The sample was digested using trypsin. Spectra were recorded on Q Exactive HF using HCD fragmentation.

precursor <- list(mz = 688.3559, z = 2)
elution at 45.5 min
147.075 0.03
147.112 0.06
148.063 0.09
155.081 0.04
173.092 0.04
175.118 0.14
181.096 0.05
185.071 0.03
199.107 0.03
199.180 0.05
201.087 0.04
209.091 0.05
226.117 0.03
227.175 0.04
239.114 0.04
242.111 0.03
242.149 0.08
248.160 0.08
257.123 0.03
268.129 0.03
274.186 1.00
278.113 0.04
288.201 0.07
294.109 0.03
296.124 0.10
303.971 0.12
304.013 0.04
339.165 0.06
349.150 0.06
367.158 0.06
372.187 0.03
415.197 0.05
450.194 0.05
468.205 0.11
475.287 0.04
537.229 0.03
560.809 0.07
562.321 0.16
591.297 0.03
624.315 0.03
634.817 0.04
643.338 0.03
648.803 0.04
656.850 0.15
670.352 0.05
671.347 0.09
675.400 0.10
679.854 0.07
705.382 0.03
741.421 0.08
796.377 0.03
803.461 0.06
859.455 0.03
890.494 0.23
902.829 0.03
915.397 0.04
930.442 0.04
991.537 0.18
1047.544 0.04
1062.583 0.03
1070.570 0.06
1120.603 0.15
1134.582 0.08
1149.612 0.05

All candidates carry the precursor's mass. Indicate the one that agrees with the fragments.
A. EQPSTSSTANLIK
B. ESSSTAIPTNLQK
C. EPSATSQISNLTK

C, that is, EPSATSQISNLTK. Tally of matched b and y ions: 1 for A, 1 for B and 10 for C.

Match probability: 0.99
Assigned peaks:
147.112 → y1
248.160 → y2
475.287 → y4
562.321 → y5
675.400 → y6
803.461 → y7
890.494 → y8
991.537 → y9
1062.583 → y10
1149.612 → y11
209.091 → b2-H2O
296.124 → b3-H2O
367.158 → b4-H2O
468.205 → b5-H2O
796.377 → b8-H2O
199.107 → a2
679.854 → prec-NH3^2+